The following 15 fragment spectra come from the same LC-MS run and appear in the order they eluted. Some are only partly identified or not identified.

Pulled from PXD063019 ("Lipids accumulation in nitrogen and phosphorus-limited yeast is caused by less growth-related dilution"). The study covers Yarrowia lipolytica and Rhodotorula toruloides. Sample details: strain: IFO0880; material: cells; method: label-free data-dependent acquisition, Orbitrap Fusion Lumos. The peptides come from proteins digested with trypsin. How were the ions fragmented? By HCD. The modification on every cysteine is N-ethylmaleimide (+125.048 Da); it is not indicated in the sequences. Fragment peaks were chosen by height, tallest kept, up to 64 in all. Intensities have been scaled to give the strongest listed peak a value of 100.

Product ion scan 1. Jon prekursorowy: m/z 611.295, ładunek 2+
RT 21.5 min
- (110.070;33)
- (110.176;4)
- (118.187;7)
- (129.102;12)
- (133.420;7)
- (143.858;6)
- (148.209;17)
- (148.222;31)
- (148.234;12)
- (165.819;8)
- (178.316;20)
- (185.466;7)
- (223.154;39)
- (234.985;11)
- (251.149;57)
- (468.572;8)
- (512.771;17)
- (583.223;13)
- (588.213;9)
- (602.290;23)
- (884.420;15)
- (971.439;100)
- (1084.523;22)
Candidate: HLSFSGSASSNK
How sure: 90%
Intensity explained: 63%
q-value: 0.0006
Marked peaks: y9 at 884.420, y10 +S at 971.439, y11 +L at 1084.523, b2 +HL at 251.149, y1-H2O at 129.102, a2 at 223.154, prec-H2O^2+ at 602.290, H immonium at 110.070

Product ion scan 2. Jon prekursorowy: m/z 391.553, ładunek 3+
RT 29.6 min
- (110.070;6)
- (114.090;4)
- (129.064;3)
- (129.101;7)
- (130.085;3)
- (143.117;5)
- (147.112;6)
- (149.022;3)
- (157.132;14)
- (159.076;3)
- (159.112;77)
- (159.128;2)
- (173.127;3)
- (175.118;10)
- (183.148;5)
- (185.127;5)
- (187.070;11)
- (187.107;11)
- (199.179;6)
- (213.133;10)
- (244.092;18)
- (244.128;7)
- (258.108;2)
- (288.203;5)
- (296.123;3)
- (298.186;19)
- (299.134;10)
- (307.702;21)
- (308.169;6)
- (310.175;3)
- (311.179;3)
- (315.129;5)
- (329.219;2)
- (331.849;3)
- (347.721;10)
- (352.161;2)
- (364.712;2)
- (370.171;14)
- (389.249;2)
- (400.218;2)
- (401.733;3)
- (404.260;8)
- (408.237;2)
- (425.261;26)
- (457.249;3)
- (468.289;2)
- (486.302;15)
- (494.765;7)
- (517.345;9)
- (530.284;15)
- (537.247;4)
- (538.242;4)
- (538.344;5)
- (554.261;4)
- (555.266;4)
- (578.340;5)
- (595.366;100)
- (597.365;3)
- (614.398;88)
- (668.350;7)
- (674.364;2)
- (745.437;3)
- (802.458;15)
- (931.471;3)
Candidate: IAGEGMPITRK
How sure: 99%
Intensity explained: 36%
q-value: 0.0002
Marked peaks: y1 +K at 147.112, y3 +TR at 404.260, y4 +I at 517.345, y5 +P at 614.398, y5^2+ at 307.702, y6 +M at 745.437, y7 +G at 802.458, y7^2+ at 401.733, y9^2+ +GE at 494.765, y10^2+ +A at 530.284, b2 +IA at 185.127, y1-H2O at 129.101, y1-NH3 at 130.085, y5-NH3 at 597.365, y6-NH3^2+ at 364.712, y8-H2O^2+ at 457.249, a2 at 157.132, int(GEG) at 244.092, int(AGE) at 258.108, int(AGEG) at 315.129, int(PITR) at 468.289

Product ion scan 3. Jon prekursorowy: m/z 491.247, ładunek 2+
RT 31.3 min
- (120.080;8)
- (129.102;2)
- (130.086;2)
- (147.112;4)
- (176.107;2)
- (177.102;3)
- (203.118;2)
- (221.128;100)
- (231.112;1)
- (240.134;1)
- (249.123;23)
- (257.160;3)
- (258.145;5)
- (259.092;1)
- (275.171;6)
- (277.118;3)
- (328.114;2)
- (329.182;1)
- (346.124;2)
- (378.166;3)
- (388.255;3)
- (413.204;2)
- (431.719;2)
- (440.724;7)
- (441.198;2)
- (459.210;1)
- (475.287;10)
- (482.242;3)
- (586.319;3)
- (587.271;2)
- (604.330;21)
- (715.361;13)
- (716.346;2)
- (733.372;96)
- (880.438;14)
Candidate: TFEESLQK
How sure: 99%
Intensity explained: 96%
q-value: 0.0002
Marked peaks: y1 +K at 147.112, y2 +Q at 275.171, y3 +L at 388.255, y4 +S at 475.287, y5 +E at 604.330, y6 +E at 733.372, y7 +F at 880.438, y7^2+ at 440.724, b2 +TF at 249.123, b3 +E at 378.166, y1-H2O at 129.102, y1-NH3 at 130.086, y2-H2O at 257.160, y2-NH3 at 258.145, y5-H2O at 586.319, y6-H2O at 715.361, y6-NH3 at 716.346, y7-H2O^2+ at 431.719, b2-H2O at 231.112, a2 at 221.128, prec-H2O^2+ at 482.242, int(EE) at 259.092, int(FE) at 277.118, int(EES-H2O) at 328.114, int(SLQ) at 329.182, int(EES) at 346.124, int(EESL) at 459.210, F immonium at 120.080

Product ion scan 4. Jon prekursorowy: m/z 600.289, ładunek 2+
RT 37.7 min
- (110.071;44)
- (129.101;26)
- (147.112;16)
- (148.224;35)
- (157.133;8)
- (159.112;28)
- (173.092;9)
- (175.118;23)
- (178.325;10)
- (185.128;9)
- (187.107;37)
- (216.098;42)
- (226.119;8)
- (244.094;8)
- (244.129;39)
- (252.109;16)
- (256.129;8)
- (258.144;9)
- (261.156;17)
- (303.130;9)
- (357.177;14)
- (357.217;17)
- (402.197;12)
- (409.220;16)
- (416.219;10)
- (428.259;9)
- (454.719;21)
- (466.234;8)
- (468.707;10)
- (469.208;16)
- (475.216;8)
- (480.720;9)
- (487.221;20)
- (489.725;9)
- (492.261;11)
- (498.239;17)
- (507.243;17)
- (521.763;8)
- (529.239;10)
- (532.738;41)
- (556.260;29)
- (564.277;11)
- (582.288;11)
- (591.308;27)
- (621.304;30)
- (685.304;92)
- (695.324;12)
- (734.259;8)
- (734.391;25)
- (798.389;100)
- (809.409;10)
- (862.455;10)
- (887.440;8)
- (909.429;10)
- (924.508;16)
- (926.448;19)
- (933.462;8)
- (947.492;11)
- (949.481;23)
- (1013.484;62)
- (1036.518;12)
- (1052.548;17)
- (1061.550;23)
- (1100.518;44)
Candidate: VSSQIEM[Oxidation]SFR
How sure: 99%
Intensity explained: 54%
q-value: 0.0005
Marked peaks: y1 +R at 175.118, y3 +SF at 409.220, y4 +M[Oxidation] at 556.260, y5 +E at 685.304, y6 +I at 798.389, y7 +Q at 926.448, y8 +S at 1013.484, y8^2+ at 507.243, y9 +S at 1100.518, b2 +VS at 187.107, b4 +SQ at 402.197, y4-CH4SO at 492.261, y5-CH4SO at 621.304, y6-CH4SO at 734.391, y7-CH4SO at 862.455, y7-NH3 at 909.429, y7-H2O^2+ at 454.719, y8-CH4SO at 949.481, y8-H2O^2+ at 498.239, y9-CH4SO at 1036.518, b3-H2O at 256.129, a2 at 159.112, int(SQ) at 216.098, int(SSQ) at 303.130, int(SSQI) at 416.219

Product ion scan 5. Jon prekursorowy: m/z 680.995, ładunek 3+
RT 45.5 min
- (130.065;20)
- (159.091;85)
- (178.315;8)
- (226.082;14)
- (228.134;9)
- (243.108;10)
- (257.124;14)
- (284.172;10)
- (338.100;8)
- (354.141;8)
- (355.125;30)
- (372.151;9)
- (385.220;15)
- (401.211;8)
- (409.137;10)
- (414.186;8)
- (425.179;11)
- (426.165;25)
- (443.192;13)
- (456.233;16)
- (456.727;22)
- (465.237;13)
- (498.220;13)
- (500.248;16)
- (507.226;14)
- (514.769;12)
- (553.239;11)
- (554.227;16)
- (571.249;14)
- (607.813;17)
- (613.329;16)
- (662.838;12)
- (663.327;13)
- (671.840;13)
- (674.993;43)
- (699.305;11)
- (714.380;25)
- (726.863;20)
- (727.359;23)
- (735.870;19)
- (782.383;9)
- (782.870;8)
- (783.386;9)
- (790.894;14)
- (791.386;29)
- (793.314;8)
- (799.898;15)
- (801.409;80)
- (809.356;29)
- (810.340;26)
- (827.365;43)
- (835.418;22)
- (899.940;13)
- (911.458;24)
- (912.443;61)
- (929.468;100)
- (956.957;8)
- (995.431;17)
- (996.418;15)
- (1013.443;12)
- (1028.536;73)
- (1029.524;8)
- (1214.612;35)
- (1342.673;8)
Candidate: QNEAQQQWVQSTLDTHK
How sure: 99%
Intensity explained: 91%
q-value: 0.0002
Protein: Uncharacterized protein (AAT19DRAFT_10948, A0A2S9ZYJ2)
Taxon: Rhodotorula toruloides
Marked peaks: y2 +HK at 284.172, y3 +T at 385.220, y4 +D at 500.248, y5 +L at 613.329, y6 +T at 714.380, y7 +S at 801.409, y7^2+ at 401.211, y8 +Q at 929.468, y8^2+ at 465.237, y9 +V at 1028.536, y9^2+ at 514.769, y10 +W at 1214.612, y10^2+ at 607.813, y11 +Q at 1342.673, y11^2+ at 671.840, y12^2+ +Q at 735.870, y13^2+ +Q at 799.898, y14^2+ +A at 835.418, y15^2+ +E at 899.940, y16^2+ +N at 956.957, b2 +QN at 243.108, b3 +E at 372.151, b4 +A at 443.192, b5 +Q at 571.249, b6 +Q at 699.305, b7 +Q at 827.365, b8 +W at 1013.443, y8-H2O at 911.458, y8-NH3 at 912.443, y8-H2O^2+ at 456.233, y8-NH3^2+ at 456.727, y11-H2O^2+ at 662.838, y11-NH3^2+ at 663.327, y12-H2O^2+ at 726.863, y12-NH3^2+ at 727.359, y13-H2O^2+ at 790.894, y13-NH3^2+ at 791.386, b2-NH3 at 226.082, b3-H2O at 354.141, b3-NH3 at 355.125, b4-H2O at 425.179, b4-NH3 at 426.165, b5-H2O at 553.239, b5-NH3 at 554.227, b7-H2O at 809.356, b7-NH3 at 810.340, b8-H2O at 995.431, b8-NH3 at 996.418, prec-H2O^3+ at 674.993, int(VQ) at 228.134, int(QQ) at 257.124, W immonium at 159.091

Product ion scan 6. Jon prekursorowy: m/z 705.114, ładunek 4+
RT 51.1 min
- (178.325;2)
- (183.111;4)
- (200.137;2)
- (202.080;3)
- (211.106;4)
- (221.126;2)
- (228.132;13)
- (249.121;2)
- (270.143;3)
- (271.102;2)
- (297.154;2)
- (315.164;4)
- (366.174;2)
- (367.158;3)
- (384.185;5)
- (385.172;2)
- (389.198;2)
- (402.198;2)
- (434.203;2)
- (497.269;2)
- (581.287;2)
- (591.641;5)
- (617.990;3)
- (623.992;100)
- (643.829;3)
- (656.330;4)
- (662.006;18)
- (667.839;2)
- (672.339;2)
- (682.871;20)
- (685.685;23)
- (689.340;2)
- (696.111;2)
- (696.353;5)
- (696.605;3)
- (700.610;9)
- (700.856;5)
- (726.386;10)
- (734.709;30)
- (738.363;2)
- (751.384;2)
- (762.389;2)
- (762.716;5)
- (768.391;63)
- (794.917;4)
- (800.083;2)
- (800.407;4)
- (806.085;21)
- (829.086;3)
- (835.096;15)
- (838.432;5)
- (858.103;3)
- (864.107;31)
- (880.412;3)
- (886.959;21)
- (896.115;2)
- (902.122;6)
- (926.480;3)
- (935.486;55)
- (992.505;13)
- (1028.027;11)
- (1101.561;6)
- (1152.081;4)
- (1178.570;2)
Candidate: LNSSLTFANPPSHSPGGAGGISPVRPGSR
How sure: 99%
Intensity explained: 87%
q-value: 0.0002
Protein: BY PROTMAP: gi|647401580|emb|CDR47921.1| RHTO0S15e03686g1_1 [Rhodosporidium toruloides] (FGENESH: predicted gene_7.386, A0A0K3CI07)
Taxon: Rhodotorula toruloides
Marked peaks: y15^2+ at 682.871, y16^2+ +S at 726.386, y17^2+ +H at 794.917, y18^2+ +S at 838.432, y19^2+ +P at 886.959, y19^3+ at 591.641, y20^2+ +P at 935.486, y20^3+ at 623.992, y21^2+ +N at 992.505, y21^3+ at 662.006, y22^2+ +A at 1028.027, y22^3+ at 685.685, y23^2+ +F at 1101.561, y23^3+ at 734.709, y24^2+ +T at 1152.081, y24^3+ at 768.391, y25^3+ +L at 806.085, y26^3+ +S at 835.096, y27^3+ +S at 864.107, y28^3+ +N at 902.122, b2 +LN at 228.132, b3 +S at 315.164, b4 +S at 402.198, y20-H2O^2+ at 926.480, b2-NH3 at 211.106, b3-H2O at 297.154, b4-H2O at 384.185, b4-NH3 at 385.172, b5-H2O at 497.269, a2 at 200.137, prec-H2O^4+ at 700.610, prec-NH3^4+ at 700.856, int(NS) at 202.080, int(TF-CO) at 221.126, int(TF) at 249.121, int(TFAN) at 434.203

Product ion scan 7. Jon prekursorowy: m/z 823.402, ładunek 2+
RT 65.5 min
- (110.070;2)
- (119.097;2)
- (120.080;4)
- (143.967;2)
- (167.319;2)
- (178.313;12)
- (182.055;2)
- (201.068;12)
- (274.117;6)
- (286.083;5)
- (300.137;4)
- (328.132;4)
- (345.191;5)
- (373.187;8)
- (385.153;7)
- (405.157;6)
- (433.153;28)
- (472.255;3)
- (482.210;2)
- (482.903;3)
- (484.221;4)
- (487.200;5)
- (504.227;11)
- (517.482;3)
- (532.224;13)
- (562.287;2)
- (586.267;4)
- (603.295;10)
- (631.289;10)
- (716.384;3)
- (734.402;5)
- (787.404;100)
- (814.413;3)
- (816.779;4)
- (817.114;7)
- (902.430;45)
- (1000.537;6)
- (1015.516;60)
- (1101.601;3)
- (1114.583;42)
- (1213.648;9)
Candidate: FGCVVIDPQTSQAR
How sure: 90%
Intensity explained: 77%
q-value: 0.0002
Marked peaks: y7 at 787.404, y8 +D at 902.430, y9 +I at 1015.516, y10 +V at 1114.583, y11 +V at 1213.648, b3 +FGC at 433.153, b4 +V at 532.224, b5 +V at 631.289, a3 at 405.157, a4 at 504.227, a5 at 603.295, int(GC) at 286.083, int(CV-CO) at 300.137, int(CV) at 328.132, int(GCV) at 385.153, int(GCVV) at 484.221, F immonium at 120.080

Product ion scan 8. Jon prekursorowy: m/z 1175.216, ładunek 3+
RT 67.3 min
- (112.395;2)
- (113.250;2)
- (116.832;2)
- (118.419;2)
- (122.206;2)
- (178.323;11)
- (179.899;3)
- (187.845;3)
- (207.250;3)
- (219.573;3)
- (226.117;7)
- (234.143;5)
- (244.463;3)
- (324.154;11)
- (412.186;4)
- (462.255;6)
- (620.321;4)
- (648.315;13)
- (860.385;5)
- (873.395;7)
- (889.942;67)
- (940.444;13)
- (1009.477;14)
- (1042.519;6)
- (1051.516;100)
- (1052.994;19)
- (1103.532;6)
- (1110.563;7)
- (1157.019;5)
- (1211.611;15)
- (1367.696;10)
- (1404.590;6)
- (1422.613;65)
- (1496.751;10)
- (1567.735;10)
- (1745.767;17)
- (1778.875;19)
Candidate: ALYHYPDGTTSTDPPEPGQEGVTTTFEAVDISK
How sure: 90%
Intensity explained: 77%
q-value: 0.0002
Marked peaks: y2 +SK at 234.143, y4 +DI at 462.255, y10 at 1110.563, y11 +T at 1211.611, y13 +GV at 1367.696, y14 +E at 1496.751, y17 +PGQ at 1778.875, y17^2+ at 889.942, y20^2+ +PPE at 1051.516, b5 at 648.315, b7 +PD at 860.385, b13 at 1422.613, b16 +PPE at 1745.767, b16^2+ at 873.395, b22^2+ at 1157.019, y20-H2O^2+ at 1042.519, b13-H2O at 1404.590, a5 at 620.321, int(PPE) at 324.154

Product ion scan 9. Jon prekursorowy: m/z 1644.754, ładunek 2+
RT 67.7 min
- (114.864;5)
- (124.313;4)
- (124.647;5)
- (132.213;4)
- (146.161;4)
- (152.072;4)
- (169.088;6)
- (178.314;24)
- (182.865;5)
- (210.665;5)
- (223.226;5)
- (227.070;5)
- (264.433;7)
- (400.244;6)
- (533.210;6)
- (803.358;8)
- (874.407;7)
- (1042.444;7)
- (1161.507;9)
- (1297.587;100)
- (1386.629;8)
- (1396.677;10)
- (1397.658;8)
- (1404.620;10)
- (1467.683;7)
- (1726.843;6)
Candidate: DAIDSVAMASEASGVASTSAAVPSASETQSAYEK
How sure: 60%
Marked peaks: y12 at 1297.587, y13 +V at 1396.677, y14 +A at 1467.683, y17 +TSA at 1726.843, b8 at 803.358, b9 +A at 874.407, b12 +SEA at 1161.507, b15 +SGV at 1404.620, b15-H2O at 1386.629

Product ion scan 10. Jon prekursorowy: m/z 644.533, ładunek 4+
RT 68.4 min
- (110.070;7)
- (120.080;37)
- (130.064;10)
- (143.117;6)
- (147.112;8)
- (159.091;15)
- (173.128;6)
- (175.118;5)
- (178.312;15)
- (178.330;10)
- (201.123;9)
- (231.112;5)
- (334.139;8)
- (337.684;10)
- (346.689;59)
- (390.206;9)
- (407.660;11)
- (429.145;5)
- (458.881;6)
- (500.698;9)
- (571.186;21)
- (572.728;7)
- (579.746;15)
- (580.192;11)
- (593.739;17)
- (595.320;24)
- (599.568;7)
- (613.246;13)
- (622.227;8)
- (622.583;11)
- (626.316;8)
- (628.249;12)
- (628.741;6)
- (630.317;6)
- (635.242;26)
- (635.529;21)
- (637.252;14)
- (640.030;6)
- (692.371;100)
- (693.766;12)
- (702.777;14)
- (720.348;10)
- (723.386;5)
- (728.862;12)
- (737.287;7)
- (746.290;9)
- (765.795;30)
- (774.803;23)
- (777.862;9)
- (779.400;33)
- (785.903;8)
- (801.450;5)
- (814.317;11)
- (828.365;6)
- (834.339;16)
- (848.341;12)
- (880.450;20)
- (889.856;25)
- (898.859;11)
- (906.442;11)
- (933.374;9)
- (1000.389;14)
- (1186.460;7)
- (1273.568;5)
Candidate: REHDEM[Oxidation]WWSMSGFTSPGTVYR
How sure: 99%
Intensity explained: 67%
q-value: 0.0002
Marked peaks: y1 +R at 175.118, y5 at 595.320, y6 +P at 692.371, y6^2+ at 346.689, y7 +S at 779.400, y7^2+ at 390.206, y8 +T at 880.450, b5^2+ at 334.139, b6 +M[Oxidation] at 814.317, b6^2+ at 407.660, b7 +W at 1000.389, b7^2+ at 500.698, b8 +W at 1186.460, b8^2+ at 593.739, b9^2+ +S at 637.252, b10^2+ +M at 702.777, b11^2+ +S at 746.290, b12^2+ +G at 774.803, b13^2+ +F at 848.341, b14^2+ +T at 898.859, b14^3+ at 599.568, y6-H2O^2+ at 337.684, b9-H2O^2+ at 628.249, b9-NH3^2+ at 628.741, b10-H2O^2+ at 693.766, b11-H2O^2+ at 737.287, b12-H2O^2+ at 765.795, b14-H2O^2+ at 889.856, b15-H2O^2+ at 933.374, prec-H2O^4+ at 640.030, int(TV-CO) at 173.128, int(TV) at 201.123, H immonium at 110.070, F immonium at 120.080, W immonium at 159.091

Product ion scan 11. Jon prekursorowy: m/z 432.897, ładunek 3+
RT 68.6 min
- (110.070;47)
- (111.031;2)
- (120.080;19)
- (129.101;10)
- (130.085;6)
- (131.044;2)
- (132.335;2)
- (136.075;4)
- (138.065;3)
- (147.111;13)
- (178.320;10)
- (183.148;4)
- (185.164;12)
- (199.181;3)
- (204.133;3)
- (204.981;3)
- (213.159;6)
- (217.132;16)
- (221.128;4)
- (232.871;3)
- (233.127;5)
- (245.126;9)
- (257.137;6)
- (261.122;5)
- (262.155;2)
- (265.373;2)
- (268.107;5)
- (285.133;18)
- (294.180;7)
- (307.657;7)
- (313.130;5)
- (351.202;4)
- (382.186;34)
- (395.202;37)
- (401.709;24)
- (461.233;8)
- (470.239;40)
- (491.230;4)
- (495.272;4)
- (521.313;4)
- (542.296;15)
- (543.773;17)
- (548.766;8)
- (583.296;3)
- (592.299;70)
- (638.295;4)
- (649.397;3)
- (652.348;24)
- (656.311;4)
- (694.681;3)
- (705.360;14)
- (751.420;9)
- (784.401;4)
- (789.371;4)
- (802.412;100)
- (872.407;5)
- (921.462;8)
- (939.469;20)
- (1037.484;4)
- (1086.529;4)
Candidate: LPFHPYFTFK
How sure: 99%
Intensity explained: 80%
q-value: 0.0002
Protein: Cytochrome b (cytb, A0A140D4K8)
Taxon: Rhodotorula toruloides
Marked peaks: y1 +K at 147.111, y2 +F at 294.180, y4 +FT at 542.296, y5 +Y at 705.360, y6 +P at 802.412, y6^2+ at 401.709, y7 +H at 939.469, y7^2+ at 470.239, y8 +F at 1086.529, y8^2+ at 543.773, y9^2+ +P at 592.299, y9^3+ at 395.202, b4 at 495.272, y1-H2O at 129.101, y1-NH3 at 130.085, y6-H2O at 784.401, y7-H2O at 921.462, y7-H2O^2+ at 461.233, y9-H2O^2+ at 583.296, a2 at 183.148, int(PF-CO) at 217.132, int(PY-CO) at 233.127, int(PF) at 245.126, int(FH-CO) at 257.137, int(PY) at 261.122, int(FH) at 285.133, int(PFH) at 382.186, int(PYFTF) at 656.311, int(PFHPYF) at 789.371, H immonium at 110.070, F immonium at 120.080, Y immonium at 136.075

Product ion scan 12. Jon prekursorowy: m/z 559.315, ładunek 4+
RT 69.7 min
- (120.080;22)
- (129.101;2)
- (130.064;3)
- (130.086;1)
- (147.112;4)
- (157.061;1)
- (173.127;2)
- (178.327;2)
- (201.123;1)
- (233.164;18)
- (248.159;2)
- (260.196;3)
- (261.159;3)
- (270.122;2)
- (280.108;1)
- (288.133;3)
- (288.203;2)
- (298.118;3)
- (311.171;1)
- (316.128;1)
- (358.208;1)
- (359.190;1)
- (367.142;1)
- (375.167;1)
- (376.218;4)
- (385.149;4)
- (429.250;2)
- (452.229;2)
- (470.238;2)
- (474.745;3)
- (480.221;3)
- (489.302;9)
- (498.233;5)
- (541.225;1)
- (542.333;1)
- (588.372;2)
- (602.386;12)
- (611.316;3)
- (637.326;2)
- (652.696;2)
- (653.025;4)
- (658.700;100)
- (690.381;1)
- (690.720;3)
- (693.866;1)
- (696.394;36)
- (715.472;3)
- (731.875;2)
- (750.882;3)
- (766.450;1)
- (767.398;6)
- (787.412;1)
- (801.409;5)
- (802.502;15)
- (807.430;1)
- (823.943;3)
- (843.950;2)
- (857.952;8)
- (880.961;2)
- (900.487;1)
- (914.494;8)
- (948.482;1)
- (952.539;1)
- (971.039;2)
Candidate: FLGNRDNNIRYVALNTLLK
How sure: 99%
Intensity explained: 59%
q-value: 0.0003
Marked peaks: y1 +K at 147.112, y2 +L at 260.196, y5 +NTL at 588.372, y13^2+ at 766.450, y17^3+ at 658.700, y18^3+ +L at 696.394, b2 +FL at 261.159, b12^2+ at 731.875, b13^2+ +A at 767.398, b14^2+ +L at 823.943, b15^2+ +N at 880.961, y1-H2O at 129.101, y1-NH3 at 130.086, a2 at 233.164, F immonium at 120.080

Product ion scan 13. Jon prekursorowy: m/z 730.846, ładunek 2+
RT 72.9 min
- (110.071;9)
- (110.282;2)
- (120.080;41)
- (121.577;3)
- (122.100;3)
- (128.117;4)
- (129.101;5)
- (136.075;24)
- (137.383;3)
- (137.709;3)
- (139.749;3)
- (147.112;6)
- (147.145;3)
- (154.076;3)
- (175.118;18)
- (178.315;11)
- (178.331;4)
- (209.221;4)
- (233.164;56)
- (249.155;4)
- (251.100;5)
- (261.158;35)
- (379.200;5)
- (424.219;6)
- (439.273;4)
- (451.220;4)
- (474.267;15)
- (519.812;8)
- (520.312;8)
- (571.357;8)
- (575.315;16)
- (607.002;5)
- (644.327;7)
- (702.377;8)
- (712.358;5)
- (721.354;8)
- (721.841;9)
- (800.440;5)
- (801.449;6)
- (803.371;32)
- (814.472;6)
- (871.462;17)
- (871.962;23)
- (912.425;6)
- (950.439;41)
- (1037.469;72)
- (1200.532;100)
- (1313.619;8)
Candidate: FLYSFCTPTTR
How sure: 99%
Intensity explained: 70%
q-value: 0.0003
Marked peaks: y1 +R at 175.118, y4 +PTT at 474.267, y5 +T at 575.315, y6 +C at 803.371, y7 +F at 950.439, y8 +S at 1037.469, y9 +Y at 1200.532, y10 +L at 1313.619, b2 +FL at 261.158, b3 +Y at 424.219, a2 at 233.164, prec-H2O^2+ at 721.841, int(YS) at 251.100, F immonium at 120.080, Y immonium at 136.075

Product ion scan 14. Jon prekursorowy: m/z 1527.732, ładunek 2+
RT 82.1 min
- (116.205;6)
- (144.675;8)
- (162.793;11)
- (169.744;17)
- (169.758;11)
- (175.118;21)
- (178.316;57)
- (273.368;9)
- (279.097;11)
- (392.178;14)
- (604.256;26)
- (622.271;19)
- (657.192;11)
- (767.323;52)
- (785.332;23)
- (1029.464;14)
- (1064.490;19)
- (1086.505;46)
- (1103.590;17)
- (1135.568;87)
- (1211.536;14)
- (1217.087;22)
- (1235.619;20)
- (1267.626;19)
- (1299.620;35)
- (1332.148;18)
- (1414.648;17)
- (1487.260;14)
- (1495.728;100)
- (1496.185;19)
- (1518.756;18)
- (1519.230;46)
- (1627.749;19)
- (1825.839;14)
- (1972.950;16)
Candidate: DYIETYPSIFVVNVDNVGSNQM[Oxidation]HQIR
How sure: 90%
Intensity explained: 72%
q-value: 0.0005
Marked peaks: y1 +R at 175.118, y9 at 1086.505, y11 +NV at 1299.620, y12 +D at 1414.648, y14 +NV at 1627.749, y17 +FVV at 1972.950, y20^2+ +PSI at 1135.568, y21^2+ +Y at 1217.087, y22^2+ +T at 1267.626, y23^2+ +E at 1332.148, b2 +DY at 279.097, b3 +I at 392.178, b5 +ET at 622.271, b6 +Y at 785.332, y11-CH4SO at 1235.619, b5-H2O at 604.256, b6-H2O at 767.323, b9-H2O at 1064.490, prec-CH4SO^2+ at 1495.728, prec-NH3^2+ at 1519.230

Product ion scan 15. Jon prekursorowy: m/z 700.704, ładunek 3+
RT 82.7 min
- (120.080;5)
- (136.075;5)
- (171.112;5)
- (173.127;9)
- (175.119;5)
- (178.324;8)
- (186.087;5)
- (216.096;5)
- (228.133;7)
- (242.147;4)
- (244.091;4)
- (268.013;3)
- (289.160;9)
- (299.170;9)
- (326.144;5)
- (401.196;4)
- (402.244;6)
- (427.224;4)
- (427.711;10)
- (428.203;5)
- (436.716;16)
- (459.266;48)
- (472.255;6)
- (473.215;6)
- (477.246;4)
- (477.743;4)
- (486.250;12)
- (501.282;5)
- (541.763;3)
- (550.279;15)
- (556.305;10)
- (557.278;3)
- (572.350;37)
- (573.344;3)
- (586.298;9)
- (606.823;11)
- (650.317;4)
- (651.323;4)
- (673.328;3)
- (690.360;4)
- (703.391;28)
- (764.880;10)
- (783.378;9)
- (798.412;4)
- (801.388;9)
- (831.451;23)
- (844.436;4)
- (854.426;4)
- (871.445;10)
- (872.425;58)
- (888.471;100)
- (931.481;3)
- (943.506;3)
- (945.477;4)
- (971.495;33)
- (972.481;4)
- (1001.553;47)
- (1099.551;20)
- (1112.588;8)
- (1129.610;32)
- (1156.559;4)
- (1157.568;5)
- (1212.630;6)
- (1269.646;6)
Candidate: STHFLSQAVQLGQMIGLNR
How sure: 99%
Intensity explained: 88%
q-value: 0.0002
Marked peaks: y1 +R at 175.119, y2 +N at 289.160, y3 +L at 402.244, y4 +G at 459.266, y5 +I at 572.350, y6 +M at 703.391, y7 +Q at 831.451, y8 +G at 888.471, y9 +L at 1001.553, y9^2+ at 501.282, y10 +Q at 1129.610, b3 +STH at 326.144, b4 +F at 473.215, b5 +L at 586.298, b6 +S at 673.328, b7 +Q at 801.388, b7^2+ at 401.196, b8 +A at 872.425, b8^2+ at 436.716, b9 +V at 971.495, b9^2+ at 486.250, b10 +Q at 1099.551, b10^2+ at 550.279, b11 +L at 1212.630, b11^2+ at 606.823, b12 +G at 1269.646, b14^2+ +QM at 764.880, y8-NH3 at 871.445, y10-NH3 at 1112.588, b7-H2O at 783.378, b8-H2O^2+ at 427.711, b8-NH3^2+ at 428.203, b9-H2O^2+ at 477.246, b10-NH3^2+ at 541.763, b13-H2O^2+ at 690.360, a8 at 844.436, int(AV) at 171.112, int(GQ) at 186.087, int(SQ) at 216.096, int(VQ) at 228.133, int(QL) at 242.147, int(QAV) at 299.170, F immonium at 120.080, b9-H2O^2+ isotope at 477.743